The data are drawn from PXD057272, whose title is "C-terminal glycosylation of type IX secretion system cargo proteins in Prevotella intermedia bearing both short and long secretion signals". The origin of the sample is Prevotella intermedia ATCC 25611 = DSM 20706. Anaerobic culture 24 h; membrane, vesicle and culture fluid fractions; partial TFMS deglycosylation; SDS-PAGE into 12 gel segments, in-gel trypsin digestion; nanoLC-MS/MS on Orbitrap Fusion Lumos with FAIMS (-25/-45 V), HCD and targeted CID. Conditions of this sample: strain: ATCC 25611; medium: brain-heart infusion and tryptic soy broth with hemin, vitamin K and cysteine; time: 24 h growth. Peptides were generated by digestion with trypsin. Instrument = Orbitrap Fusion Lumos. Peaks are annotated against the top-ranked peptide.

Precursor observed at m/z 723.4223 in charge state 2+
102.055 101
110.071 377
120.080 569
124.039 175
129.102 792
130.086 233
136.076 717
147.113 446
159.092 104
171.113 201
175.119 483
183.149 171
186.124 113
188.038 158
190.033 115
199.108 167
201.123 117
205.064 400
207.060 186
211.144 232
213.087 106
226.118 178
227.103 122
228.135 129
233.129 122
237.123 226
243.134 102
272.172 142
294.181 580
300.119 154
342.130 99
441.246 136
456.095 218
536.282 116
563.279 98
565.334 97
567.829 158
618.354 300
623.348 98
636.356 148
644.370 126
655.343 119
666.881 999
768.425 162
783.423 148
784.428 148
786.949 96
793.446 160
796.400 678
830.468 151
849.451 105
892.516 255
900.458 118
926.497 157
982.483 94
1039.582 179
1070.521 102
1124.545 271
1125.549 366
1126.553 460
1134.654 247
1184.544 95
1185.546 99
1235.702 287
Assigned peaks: 147.113: y_1 | 294.181: y_2 | 565.334: y_5 | 793.446: y_7 | 892.516: y_8 | 1134.654: y_10 | 567.829: y_10++ | 1235.702: y_11 | 618.354: y_11++ | 666.881: y_12++ | 211.144: b_2 | 768.425: b_7 | 1039.582: b_10 | 129.102: y_1-H2O | 130.086: y_1-NH3 | 183.149: a_2 | 441.246: internal PTGK[+57.0215] | 655.343: internal PTGK[+57.0215]VD | 120.080: immonium F
Peptide: IPTGK[+57.0215]VDITGIFK, probability 75%